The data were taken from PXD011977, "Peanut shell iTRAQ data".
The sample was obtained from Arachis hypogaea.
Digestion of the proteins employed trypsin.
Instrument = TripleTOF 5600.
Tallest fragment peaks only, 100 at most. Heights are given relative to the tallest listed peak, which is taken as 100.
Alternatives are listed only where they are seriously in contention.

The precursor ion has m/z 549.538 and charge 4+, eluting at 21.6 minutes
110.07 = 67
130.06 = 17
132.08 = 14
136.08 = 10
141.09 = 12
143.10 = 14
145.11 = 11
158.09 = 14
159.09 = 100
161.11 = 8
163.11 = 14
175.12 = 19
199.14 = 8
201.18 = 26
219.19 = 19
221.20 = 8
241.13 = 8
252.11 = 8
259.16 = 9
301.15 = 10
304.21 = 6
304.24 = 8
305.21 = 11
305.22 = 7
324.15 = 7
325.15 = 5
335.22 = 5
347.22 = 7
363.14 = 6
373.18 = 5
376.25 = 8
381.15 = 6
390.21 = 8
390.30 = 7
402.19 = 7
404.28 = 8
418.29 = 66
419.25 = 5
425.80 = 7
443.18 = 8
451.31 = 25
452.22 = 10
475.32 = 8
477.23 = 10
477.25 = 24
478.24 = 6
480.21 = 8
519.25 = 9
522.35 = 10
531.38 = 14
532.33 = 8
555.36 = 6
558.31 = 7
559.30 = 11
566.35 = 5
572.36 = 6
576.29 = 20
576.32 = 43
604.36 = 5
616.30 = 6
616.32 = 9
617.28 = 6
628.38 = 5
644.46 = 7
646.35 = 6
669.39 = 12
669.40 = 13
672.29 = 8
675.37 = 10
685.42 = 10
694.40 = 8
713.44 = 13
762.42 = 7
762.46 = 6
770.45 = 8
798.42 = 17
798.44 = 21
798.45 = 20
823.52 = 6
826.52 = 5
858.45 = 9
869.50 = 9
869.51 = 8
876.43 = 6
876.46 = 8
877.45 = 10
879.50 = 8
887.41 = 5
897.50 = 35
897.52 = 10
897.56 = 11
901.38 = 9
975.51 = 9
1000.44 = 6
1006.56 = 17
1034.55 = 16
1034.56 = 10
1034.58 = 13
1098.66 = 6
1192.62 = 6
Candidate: [iTRAQ8plex]-IHNEVHWVNSVVSNTR
Confidence: 0.99
Modifications: an iTRAQ 8-plex tag on the N-terminus
Share of listed intensity explained: 44%
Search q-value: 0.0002
Precursor neutral mass: 2194.123 Da
Annotation: immonium H = 110.07; y1-NH3 = 158.09; immonium W = 159.09; y1 = 175.12; VNS internal = 301.15; HNE-H2O internal = 363.14; y3-NH3 = 373.18; HNE internal = 381.15; y3 = 390.21; a1 = 390.30; b1 = 418.29; y4 = 477.25; y4 M+1 = 478.24; HNEV internal = 480.21; b2 = 555.36; y5-H2O = 558.31; y5-NH3 = 559.30; y5 = 576.32; b3 = 669.40; y6 = 675.37; y7 = 762.42; a4 = 770.45; b4 = 798.44; y8-H2O = 858.45; a5 = 869.51; y8 = 876.46; b5-H2O = 879.50; b5 = 897.52; y9 = 975.51; a6 = 1006.56; b6 = 1034.56